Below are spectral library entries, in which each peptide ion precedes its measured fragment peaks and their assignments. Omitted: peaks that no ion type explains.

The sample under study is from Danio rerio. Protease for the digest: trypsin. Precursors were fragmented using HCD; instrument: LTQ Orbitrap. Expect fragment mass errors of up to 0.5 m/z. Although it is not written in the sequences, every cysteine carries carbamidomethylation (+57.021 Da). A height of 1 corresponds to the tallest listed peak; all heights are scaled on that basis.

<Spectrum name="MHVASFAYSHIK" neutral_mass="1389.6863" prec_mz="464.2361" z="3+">
<moz>120.2 136.1 147.2 251.2 252.1 260.2 269.1 324.4 368.2 397.3 439.2 484.3 508.2 526.3 527.3 647.4 673.3 718.4 744.3 865.4 952.5 994.5 1023.5</moz>
<y>0.76 1.00 0.16 0.21 0.23 0.22 0.83 0.30 0.46 0.30 0.24 0.72 0.41 0.37 0.16 0.88 0.28 0.51 0.17 0.07 0.09 0.02 0.10</y>
<annotation>"imm. F" "imm. Y" "y1" "b2-H2O" "b2-NH3" "y2" "b2" "y5++" "b3" "y3" "b4" "y4" "b5-H2O" "b5" "b5 13C" "y5" "b6" "y6" "b7" "y7" "y8" "b9" "y9"</annotation>
</Spectrum>
Conf.: 0.99

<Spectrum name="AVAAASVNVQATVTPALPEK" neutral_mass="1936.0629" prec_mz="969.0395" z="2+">
<moz>143.2 171.2 214.1 242.2 313.2 355.2 356.2 373.2 384.2 453.3 486.3 552.4 636.4 654.3 655.2 684.5 755.4 756.4 765.5 783.3 854.5 855.5 955.6 1026.5 1027.5 1065.5 1154.6 1155.7 1253.7 1254.7 1367.7 1368.7 1466.8 1553.8 1554.8</moz>
<y>0.11 0.13 0.15 0.25 0.36 0.13 0.22 1.00 0.27 0.42 0.26 0.30 0.16 0.64 0.16 0.31 0.59 0.21 0.16 0.24 0.20 0.12 0.26 0.24 0.15 0.11 0.78 0.28 0.51 0.10 0.70 0.19 0.18 0.34 0.10</y>
<annotation>"a2" "b2" "a3" "b3" "b4" "y3-H2O" "a5" "y3" "b5" "b6-H2O" "y4" "b7-H2O" "y6-H2O" "y6" "y6 13C" "y13++ or b8" "y7" "y7 13C" "b9-H2O" "b9" "y8" "y8 13C" "y9" "y10" "y10 13C" "b12-H2O" "y11" "y11 13C" "y12" "y12 13C" "y13" "y13 13C" "y14" "y15" "y15 13C"</annotation>
</Spectrum>
Conf.: 0.99

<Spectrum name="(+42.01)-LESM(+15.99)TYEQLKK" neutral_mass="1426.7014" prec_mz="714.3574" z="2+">
<moz>128.1 136.1 147.1 257.1 267.1 275.2 285.1 372.1 388.3 455.1 501.2 519.3 572.3 645.4 705.4 765.3 808.4 809.4 891.6 909.5 910.5 1056.5 1136.5 1137.5 1143.5 1144.5 1272.5 1273.6</moz>
<y>0.63 0.08 0.20 0.38 0.37 0.17 0.31 0.11 0.13 0.07 0.11 0.11 0.24 0.17 0.91 0.10 0.20 0.09 0.05 0.43 0.14 0.13 0.12 0.06 1.00 0.44 0.16 0.11</y>
<annotation>"a1" "imm. Y" "y1" "a2" "b2-H2O" "y2" "b2" "b3" "y3" "y7++" "b4-H2O" "b4" "y9++" "y5" "p-H2O++" "b6-H2O" "y6" "y6 13C" "y7-H2O" "y7" "y7 13C" "y8" "b9-NH3" "b9-NH3 13C" "y9" "y9 13C" "y10" "y10 13C"</annotation>
</Spectrum>
Conf.: 0.85

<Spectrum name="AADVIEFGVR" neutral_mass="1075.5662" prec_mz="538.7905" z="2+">
<moz>143.1 258.1 329.2 331.2 357.2 478.3 479.2 607.3 608.3 720.4 721.4 819.5 820.5 934.5 935.5 1005.5 1006.5</moz>
<y>0.28 0.64 0.22 0.18 0.22 0.30 0.09 0.77 0.15 1.00 0.34 0.26 0.08 0.49 0.23 0.04 0.02</y>
<annotation>"b2" "b3" "a4" "y3" "b4" "y4" "y4 13C" "y5" "y5 13C" "y6" "y6 13C" "y7" "y7 13C" "y8" "y8 13C" "y9" "y9 13C"</annotation>
</Spectrum>
Conf.: 0.99